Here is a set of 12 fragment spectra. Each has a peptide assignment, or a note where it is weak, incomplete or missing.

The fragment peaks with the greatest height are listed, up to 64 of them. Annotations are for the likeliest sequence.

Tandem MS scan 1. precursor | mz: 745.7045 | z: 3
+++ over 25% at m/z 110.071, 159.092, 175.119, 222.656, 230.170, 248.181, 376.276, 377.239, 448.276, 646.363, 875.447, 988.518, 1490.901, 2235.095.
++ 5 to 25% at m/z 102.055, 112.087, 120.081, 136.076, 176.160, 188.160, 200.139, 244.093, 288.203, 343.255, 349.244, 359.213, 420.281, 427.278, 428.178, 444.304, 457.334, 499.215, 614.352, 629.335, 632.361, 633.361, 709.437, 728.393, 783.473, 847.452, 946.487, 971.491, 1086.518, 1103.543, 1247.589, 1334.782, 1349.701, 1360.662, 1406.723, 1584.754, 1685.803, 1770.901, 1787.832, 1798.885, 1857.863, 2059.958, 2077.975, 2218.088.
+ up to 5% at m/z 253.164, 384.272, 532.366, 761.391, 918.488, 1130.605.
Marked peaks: y1 (175.119); y3 (444.304); y3^2 (222.656); y5 (646.363); y6 (761.391); y8 (988.518); y9 (1103.543); y11 (1360.662); y15 (1787.832); b1 (377.239); b2 (448.276); b4 (632.361); b6 (875.447); b7 (946.487); b9 (1247.589); y3-NH3 (427.278); y5-NH3 (629.335); y8-NH3 (971.491); y9-NH3 (1086.518); b4-H2O (614.352); b5-H2O (728.393); a1 (349.244); a2 (420.281); a6 (847.452); a7 (918.488); prec (2235.095); int(NE) (244.093); int(PSNE) (428.178); int(PSNEA) (499.215); imm E (102.055); imm R-NH3 (112.087); imm F (120.081); imm W (159.092); intact tag (230.170)
Rank 1: [TMT6plex]-FAPSNEAWDNLDSDIRR (confidence 0.99)
Mods: a TMT 6/10/11-plex tag on the N-terminus
Cleavages seen: 11 of 16
Source protein: Periostin (POSTN, Q15063)
Residues: 135-151
Residues whose order the peaks leave open: P3-S4, N5-E6, N10-L11, S13-D14, I15-R16

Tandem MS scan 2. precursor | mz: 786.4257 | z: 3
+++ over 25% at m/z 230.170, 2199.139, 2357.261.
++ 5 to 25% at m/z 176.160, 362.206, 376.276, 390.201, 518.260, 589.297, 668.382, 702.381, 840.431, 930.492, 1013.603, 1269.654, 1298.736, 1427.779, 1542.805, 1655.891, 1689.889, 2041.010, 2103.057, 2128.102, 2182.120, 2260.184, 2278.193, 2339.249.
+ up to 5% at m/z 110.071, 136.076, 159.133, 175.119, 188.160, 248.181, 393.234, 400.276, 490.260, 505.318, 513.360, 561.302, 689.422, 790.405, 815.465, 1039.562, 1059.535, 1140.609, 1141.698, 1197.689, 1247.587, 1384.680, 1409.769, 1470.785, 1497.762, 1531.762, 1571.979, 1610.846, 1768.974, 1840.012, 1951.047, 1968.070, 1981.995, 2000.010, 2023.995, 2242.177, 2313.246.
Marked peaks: y1 (376.276); y2 (505.318); y3 (668.382); y5 (840.431); y6 (1197.689); y7 (1298.736); y8 (1427.779); y9 (1542.805); y10 (1655.891); y11 (1768.974); y12 (1840.012); y13 (1968.070); b1 (390.201); b2 (518.260); b3 (589.297); b4 (702.381); b5 (815.465); b6 (930.492); b7 (1059.535); b11 (1689.889); b13 (1981.995); y8-H2O (1409.769); y13-NH3 (1951.047); a1 (362.206); a2 (490.260); a3 (561.302); prec (2357.261); imm Y (136.076); intact tag (230.170)
Rank 1: [TMT6plex]-C[Carbamidomethyl]QAILDETK[TMT6plex]GDYEK[TMT6plex] (confidence 0.99)
Mods: a TMT 6/10/11-plex tag on the N-terminus, carbamidomethylation on C1, a TMT 6/10/11-plex tag on K9 and a TMT 6/10/11-plex tag on K14
Cleavages seen: 12 of 13
Source protein: Annexin A1 (ANXA1, P04083)
Residues: 324-337
Residues whose order the peaks leave open: G10-D11

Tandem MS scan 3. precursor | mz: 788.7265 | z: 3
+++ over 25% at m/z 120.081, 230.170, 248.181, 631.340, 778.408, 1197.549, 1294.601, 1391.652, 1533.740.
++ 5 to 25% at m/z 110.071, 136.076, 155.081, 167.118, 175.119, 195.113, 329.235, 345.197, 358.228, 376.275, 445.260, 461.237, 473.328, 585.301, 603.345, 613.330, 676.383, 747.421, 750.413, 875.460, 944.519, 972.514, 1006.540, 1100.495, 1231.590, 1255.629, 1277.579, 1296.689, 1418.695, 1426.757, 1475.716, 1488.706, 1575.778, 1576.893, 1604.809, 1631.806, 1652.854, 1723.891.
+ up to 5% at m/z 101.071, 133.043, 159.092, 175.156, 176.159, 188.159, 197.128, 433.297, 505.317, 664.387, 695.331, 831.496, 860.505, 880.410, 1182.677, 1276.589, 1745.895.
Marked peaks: y1 (175.119); y7 (695.331); y9 (880.410); y11 (1100.495); y12 (1197.549); y13 (1294.601); y14 (1391.652); y15 (1488.706); b1 (358.228); b2 (445.260); b3 (631.340); b4 (778.408); b5 (875.460); b6 (972.514); y13-H2O (1276.589); y13-NH3 (1277.579); b3-H2O (613.330); a3 (603.345); a4 (750.413); a6 (944.519); int(PG) (155.081); int(PP-CO) (167.118); int(PP) (195.113); imm Q (101.071); imm F (120.081); imm Y (136.076); imm W (159.092); intact tag (230.170)
Rank 1: [TMT6plex]-QSWFPPPPPGYNASSSTGTR with an M+1 precursor (confidence 0.99)
Mods: a TMT 6/10/11-plex tag on the N-terminus
Cleavages seen: 12 of 19
Source protein: Sciellin (SCEL, O95171)
Residues: 161-180
Residues whose order the peaks leave open: G10-Y11, N12-A13, S14-T19

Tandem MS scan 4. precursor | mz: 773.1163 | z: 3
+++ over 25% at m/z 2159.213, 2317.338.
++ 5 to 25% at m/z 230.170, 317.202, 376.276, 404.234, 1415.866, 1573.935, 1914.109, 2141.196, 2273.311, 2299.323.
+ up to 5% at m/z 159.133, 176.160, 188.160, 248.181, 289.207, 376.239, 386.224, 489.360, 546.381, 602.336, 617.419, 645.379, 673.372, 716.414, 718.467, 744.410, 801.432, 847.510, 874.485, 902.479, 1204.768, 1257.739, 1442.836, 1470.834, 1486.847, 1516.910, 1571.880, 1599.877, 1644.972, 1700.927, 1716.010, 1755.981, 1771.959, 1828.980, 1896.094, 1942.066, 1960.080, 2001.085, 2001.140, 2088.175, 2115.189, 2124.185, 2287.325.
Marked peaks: y1 (376.276); y2 (489.360); y3 (546.381); y4 (617.419); y5 (718.467); y6 (847.510); y7 (1204.768); y9 (1415.866); y10 (1516.910); y11 (1573.935); y12 (1644.972); y13 (1716.010); y15 (1914.109); y16 (2001.140); b1 (317.202); b2 (404.234); b4 (602.336); b5 (673.372); b6 (744.410); b7 (801.432); b8 (902.479); b11 (1470.834); b12 (1599.877); b13 (1700.927); b14 (1771.959); b15 (1828.980); b16 (1942.066); y15-H2O (1896.094); b2-H2O (386.224); a1 (289.207); a2 (376.239); a5 (645.379); a6 (716.414); a8 (874.485); a11 (1442.836); a12 (1571.880); prec (2317.338); intact tag (230.170)
Rank 1: [TMT6plex]-SSPTAAGTPNK[TMT6plex]ETAGLK[TMT6plex] (confidence 0.99)
Mods: a TMT 6/10/11-plex tag on the N-terminus, a TMT 6/10/11-plex tag on K11 and a TMT 6/10/11-plex tag on K17
Cleavages seen: 14 of 16
Source protein: Caldesmon (CALD1, Q05682)
Residues: 723-739
Residues whose order the peaks leave open: P3-T4, P9-N10

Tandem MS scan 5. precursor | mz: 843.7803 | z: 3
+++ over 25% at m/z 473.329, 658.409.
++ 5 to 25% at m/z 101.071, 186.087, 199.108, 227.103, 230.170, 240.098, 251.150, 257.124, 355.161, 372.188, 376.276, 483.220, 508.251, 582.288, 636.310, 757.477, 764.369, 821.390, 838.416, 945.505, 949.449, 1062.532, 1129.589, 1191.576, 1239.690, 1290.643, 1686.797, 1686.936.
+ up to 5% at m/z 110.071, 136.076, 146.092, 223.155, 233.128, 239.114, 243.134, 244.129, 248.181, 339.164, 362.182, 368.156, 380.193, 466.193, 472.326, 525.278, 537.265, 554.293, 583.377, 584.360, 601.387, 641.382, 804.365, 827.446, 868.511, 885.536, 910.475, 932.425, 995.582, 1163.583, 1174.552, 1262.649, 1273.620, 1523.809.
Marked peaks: y1 (376.276); y2 (473.329); y3 (601.387); y4 (658.409); y5 (757.477); y6 (885.536); y9 (1239.690); b2 (251.150); b3 (380.193); b4 (508.251); b5 (636.310); b6 (764.369); b7 (821.390); b8 (949.449); b9 (1062.532); b10 (1191.576); b11 (1290.643); y3-H2O (583.377); y3-NH3 (584.360); y4-NH3 (641.382); y6-NH3 (868.511); b3-H2O (362.182); b7-NH3 (804.365); b8-NH3 (932.425); b10-NH3 (1174.552); b11-NH3 (1273.620); a2 (223.155); a10 (1163.583); a11 (1262.649); int(QG) (186.087); int(PE-CO) (199.108); int(PE) (227.103); int(LE) (243.134); int(QQ) (257.124); int(PEQ) (355.161); int(PEQQ) (483.220); int(PEQQV) (582.288); imm Q (101.071); imm H (110.071); intact tag (230.170)
Rank 1: HLEQQQGQLEVPEQQVGQPK[TMT6plex] (confidence 0.99)
Mods: a TMT 6/10/11-plex tag on K20
Cleavages seen: 16 of 19
Source protein: Involucrin (IVL, P07476)
Residues: 442-461
Residues whose order the peaks leave open: H1-L2, P12-Q14

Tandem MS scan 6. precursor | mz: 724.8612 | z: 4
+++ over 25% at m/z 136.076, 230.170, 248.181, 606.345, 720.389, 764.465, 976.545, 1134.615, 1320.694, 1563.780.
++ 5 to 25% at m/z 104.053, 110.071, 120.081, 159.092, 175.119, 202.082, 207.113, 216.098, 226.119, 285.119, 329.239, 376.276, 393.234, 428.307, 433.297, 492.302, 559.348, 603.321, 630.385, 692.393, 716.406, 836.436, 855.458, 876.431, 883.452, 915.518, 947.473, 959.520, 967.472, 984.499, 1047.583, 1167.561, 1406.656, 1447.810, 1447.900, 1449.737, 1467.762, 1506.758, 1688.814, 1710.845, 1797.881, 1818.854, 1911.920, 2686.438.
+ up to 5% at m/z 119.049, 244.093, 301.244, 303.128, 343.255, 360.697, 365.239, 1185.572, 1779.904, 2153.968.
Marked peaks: y1 (175.119); y4 (764.465); y6 (976.545); y7 (1047.583); y8 (1134.615); y9 (1320.694); y10 (1449.737); y11 (1506.758); y12 (1563.780); y13 (1710.845); y14 (1797.881); y15 (1911.920); b1 (393.234); b2 (492.302); b3 (606.345); b4 (720.389); b5 (883.452); b6 (984.499); b8 (1185.572); y6-NH3 (959.520); b6-NH3 (967.472); b8-H2O (1167.561); a1 (365.239); a4 (692.393); a5 (855.458); int(NS) (202.082); int(TN) (216.098); int(GGE) (244.093); int(TNS-H2O) (285.119); int(TNS) (303.128); imm M (104.053); imm F (120.081); imm Y (136.076); imm W (159.092); intact tag (230.170)
Rank 1: [TMT6plex]-YVNNYTNSFGGEWSAPDTMK[TMT6plex]R with an M+1 precursor (confidence 0.99)
Mods: a TMT 6/10/11-plex tag on the N-terminus and a TMT 6/10/11-plex tag on K20
Cleavages seen: 17 of 20
Source protein: Tripartite motif-containing protein 29 (TRIM29, Q14134)
Residues: 450-470
Residues whose order the peaks leave open: P16-D17, T18-K20

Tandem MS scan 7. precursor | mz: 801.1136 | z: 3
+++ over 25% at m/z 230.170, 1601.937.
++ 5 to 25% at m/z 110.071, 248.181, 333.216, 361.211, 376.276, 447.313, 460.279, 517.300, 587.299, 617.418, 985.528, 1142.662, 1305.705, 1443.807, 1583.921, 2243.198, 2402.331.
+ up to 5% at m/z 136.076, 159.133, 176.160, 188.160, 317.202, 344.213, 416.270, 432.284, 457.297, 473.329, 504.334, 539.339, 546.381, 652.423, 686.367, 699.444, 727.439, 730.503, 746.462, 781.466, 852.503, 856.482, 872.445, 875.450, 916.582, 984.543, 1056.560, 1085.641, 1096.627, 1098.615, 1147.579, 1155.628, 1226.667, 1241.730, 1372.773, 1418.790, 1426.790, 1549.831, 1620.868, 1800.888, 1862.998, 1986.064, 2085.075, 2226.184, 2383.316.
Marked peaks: y1 (376.276); y2 (539.339); y3 (652.423); y4 (781.466); y5 (852.503); y7 (1096.627); y13 (1986.064); b1 (317.202); b2 (416.270); b8 (1305.705); b9 (1418.790); b10 (1549.831); b11 (1620.868); b12^2 (875.450); b13 (1862.998); b5-H2O (686.367); imm Y (136.076); intact tag (230.170)
Rank 1: [TMT6plex]-SVSNSEK[TMT6plex]DIMAEIYK[TMT6plex] (confidence 0.99)
Mods: a TMT 6/10/11-plex tag on the N-terminus, a TMT 6/10/11-plex tag on K7 and a TMT 6/10/11-plex tag on K15
Cleavages seen: 9 of 14
Source protein: Cathepsin B (CTSB, P07858)
Residues: 231-245
Residues whose order the peaks leave open: S3-D8

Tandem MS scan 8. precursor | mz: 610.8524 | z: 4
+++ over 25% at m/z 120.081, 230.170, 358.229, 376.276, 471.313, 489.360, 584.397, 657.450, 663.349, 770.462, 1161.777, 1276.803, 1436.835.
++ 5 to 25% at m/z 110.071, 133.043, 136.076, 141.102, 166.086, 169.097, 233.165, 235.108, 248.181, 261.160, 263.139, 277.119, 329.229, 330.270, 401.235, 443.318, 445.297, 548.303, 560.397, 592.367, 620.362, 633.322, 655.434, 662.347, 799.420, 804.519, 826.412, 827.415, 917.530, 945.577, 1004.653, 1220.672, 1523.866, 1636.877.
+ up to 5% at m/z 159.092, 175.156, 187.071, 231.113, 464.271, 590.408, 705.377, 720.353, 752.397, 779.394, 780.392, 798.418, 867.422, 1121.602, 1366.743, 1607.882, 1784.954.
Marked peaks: y1 (376.276); y2 (489.360); y3 (560.397); y4 (657.450); y4^2 (329.229); y5 (804.519); y6 (1161.777); y7 (1276.803); y8 (1436.835); y9 (1523.866); b1 (358.229); b2 (471.313); b3 (584.397); b4 (655.434); b5 (770.462); b6 (917.530); b10 (1636.877); a2 (443.318); int(PA-CO) (141.102); int(PA) (169.097); int(AD) (187.071); int(FS) (235.108); int(N[Deamidated]K[TMT6plex]F) (620.362); int(C[Carbamidomethyl]N[Deamidated]K[TMT6plex]) (633.322); int(SC[Carbamidomethyl]N[Deamidated]K[TMT6plex]) (720.353); int(C[Carbamidomethyl]N[Deamidated]K[TMT6plex]F) (780.392); imm F (120.081); imm C(cam) (133.043); intact tag (230.170)
Rank 1: [TMT6plex]-QLLADFSC[Carbamidomethyl]N[Deamidated]K[TMT6plex]FPAIK[TMT6plex] (confidence 0.99)
Mods: a TMT 6/10/11-plex tag on the N-terminus, carbamidomethylation on C8, deamidation on N9, a TMT 6/10/11-plex tag on K10 and a TMT 6/10/11-plex tag on K15
Cleavages seen: 14 of 14
Source protein: Protein-glutamine gamma-glutamyltransferase E (TGM3, Q08188)
Residues: 670-684
Residues whose order the peaks leave open: none

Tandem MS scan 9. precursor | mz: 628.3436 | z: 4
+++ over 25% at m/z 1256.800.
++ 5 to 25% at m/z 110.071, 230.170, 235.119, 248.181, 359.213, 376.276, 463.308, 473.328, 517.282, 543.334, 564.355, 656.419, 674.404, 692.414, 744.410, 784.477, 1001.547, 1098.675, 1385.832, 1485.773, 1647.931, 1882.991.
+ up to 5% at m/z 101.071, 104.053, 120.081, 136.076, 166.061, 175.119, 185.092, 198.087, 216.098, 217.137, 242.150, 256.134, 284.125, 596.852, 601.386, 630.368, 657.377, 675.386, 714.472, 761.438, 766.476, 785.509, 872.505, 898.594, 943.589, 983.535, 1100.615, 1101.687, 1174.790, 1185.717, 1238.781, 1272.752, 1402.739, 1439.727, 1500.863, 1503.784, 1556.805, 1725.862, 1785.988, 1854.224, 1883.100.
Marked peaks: y1 (376.276); y2 (463.308); y3 (564.355); y4 (692.414); b6 (872.505); b7 (1001.547); b8 (1100.615); b11 (1402.739); b12 (1503.784); y4-H2O (674.404); y4-NH3 (675.386); b7-H2O (983.535); b12-H2O (1485.773); b13-H2O (1556.805); imm Q (101.071); imm M (104.053); intact tag (230.170)
Rank 1: SAELNK[TMT6plex]EVSTNTAMIQTSK[TMT6plex] (confidence 0.99)
Mods: a TMT 6/10/11-plex tag on K6 and a TMT 6/10/11-plex tag on K19
Cleavages seen: 9 of 18
Source protein: Keratin, type I cytoskeletal 13 (KRT13, P13646)
Residues: 300-318
Residues whose order the peaks leave open: S1-K6, S9-N11, A13-I15

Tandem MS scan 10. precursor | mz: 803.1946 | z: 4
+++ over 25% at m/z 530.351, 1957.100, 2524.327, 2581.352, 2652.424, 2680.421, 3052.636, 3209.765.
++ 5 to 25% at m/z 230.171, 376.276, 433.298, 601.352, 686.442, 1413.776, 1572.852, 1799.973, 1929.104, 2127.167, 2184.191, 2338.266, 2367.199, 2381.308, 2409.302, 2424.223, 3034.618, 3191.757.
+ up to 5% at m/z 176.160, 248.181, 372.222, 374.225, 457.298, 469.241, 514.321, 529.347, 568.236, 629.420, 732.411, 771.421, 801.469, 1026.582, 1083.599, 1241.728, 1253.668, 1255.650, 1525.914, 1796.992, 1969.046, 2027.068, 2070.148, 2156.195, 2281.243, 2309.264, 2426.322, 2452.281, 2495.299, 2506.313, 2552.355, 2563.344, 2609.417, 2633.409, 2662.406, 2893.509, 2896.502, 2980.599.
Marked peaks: y1 (376.276); y2 (433.298); y3 (530.351); y4 (629.420); y5 (686.442); y6 (801.469); y9 (1026.582); y10 (1083.599); y12 (1253.668); y15 (1796.992); y17 (1969.046); y21 (2609.417); b3 (457.298); b4 (514.321); b5 (601.352); b7 (771.421); b9 (1241.728); b11 (1413.776); b14 (1957.100); b15 (2070.148); b16 (2127.167); b17 (2184.191); b18 (2281.243); b19 (2338.266); b20 (2409.302); b21 (2524.327); b22 (2581.352); b23 (2680.421); y18-NH3 (2309.264); b21-H2O (2506.313); b22-H2O (2563.344); b23-H2O (2662.406); a14 (1929.104); a17 (2156.195); a20 (2381.308); a23 (2652.424); prec (3209.765); intact tag (230.171)
Rank 1: [TMT6plex]-GGLGSP[Oxidation]GP[Oxidation]K[TMT6plex]GDK[TMT6plex]GEP[Oxidation]GGPGADGVPGK[TMT6plex] (confidence 0.75)

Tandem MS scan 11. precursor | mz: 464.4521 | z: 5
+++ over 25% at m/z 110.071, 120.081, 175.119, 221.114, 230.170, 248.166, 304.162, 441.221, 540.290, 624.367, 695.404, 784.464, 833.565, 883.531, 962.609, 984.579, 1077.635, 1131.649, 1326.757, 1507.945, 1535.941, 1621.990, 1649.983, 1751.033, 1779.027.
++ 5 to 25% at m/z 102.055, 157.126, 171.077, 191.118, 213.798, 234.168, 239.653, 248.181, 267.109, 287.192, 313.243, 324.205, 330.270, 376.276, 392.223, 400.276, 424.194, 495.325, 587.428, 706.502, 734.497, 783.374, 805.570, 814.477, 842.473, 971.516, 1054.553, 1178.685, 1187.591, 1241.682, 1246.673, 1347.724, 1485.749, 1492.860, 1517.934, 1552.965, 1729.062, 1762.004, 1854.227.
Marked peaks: y1 (175.119); y3^2 (324.205); y4 (784.464); y5 (883.531); y6 (984.579); y7 (1131.649); y8 (1246.673); y9 (1347.724); b2 (495.325); b2^2 (248.166); b3 (624.367); b4 (695.404); b5 (842.473); b6 (971.516); b8 (1187.591); b2-NH3^2 (239.653); b7-H2O (1054.553); a1 (330.270); a5 (814.477); imm E (102.055); imm H (110.071); imm F (120.081); intact tag (230.170)
Rank 1: K[TMT6plex]HEAFETDFTVHK[TMT6plex]DR (confidence 0.65); else [TMT6plex]-KHEAFETDFTVHK[TMT6plex]DR (confidence 0.35)
Source protein: Spectrin alpha chain, non-erythrocytic 1 (SPTAN1, Q13813)
Residues: 1911-1925

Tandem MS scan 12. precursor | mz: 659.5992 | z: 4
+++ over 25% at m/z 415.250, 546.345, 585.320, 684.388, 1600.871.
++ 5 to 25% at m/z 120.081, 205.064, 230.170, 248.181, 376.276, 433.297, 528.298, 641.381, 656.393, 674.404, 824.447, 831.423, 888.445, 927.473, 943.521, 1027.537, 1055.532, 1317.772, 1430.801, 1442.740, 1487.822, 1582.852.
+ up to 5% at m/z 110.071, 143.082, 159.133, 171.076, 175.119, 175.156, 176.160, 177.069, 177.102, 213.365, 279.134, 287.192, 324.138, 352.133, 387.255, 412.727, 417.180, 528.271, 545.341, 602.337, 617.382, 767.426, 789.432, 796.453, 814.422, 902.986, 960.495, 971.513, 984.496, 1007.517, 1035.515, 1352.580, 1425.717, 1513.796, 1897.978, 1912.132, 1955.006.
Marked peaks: y1 (376.276); y2 (433.297); y3 (546.345); y4 (617.382); y5 (674.404); y6 (789.432); y8 (960.495); y10 (1430.801); y11 (1487.822); y12 (1600.871); y14^2 (902.986); b1 (287.192); b2 (415.250); b3 (528.298); b4 (585.320); b5 (684.388); b6 (831.423); b7 (888.445); b8 (1035.515); y12-H2O (1582.852); b6-CH4SO (767.426); b7-CH4SO (824.447); b8-CH4SO (971.513); b15-CH4SO (1897.978); b16-CH4SO (1955.006); a2 (387.255); a5 (656.393); a8 (1007.517); int(P[Oxidation]G-CO) (143.082); int(P[Oxidation]G) (171.076); int(M[Oxidation]G-CO) (177.069); int(M[Oxidation]G) (205.064); int(M[Oxidation]GF) (352.133); int(P[Oxidation]GVM[Oxidation]) (417.180); int(P[Oxidation]GP[Oxidation]K[TMT6plex]) (641.381); int(P[Oxidation]K[TMT6plex]GNDG) (814.422); imm F (120.081); intact tag (230.170)
Rank 1: [TMT6plex]-GQP[Oxidation]GVM[Oxidation]GFP[Oxidation]GP[Oxidation]K[TMT6plex]GNDGAP[Oxidation]GK[TMT6plex] (confidence 0.90)
Mods: a TMT 6/10/11-plex tag on the N-terminus, oxidation on P3, oxidation on M6, oxidation on P9, oxidation on P11, a TMT 6/10/11-plex tag on K12, oxidation on P18 and a TMT 6/10/11-plex tag on K20
Cleavages seen: 17 of 19
Source protein: Collagen alpha-1(III) chain (COL3A1, P02461)
Residues: 573-592
Residues whose order the peaks leave open: P11-K12, G13-N14

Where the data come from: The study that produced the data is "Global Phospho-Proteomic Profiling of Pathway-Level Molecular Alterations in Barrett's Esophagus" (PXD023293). The specimen is from Homo sapiens. Proteins were cut into peptides with trypsin. Measured on Q Exactive HF-X. Fragment m/z values are singly charged equivalents where a charge could be assigned, and as recorded otherwise.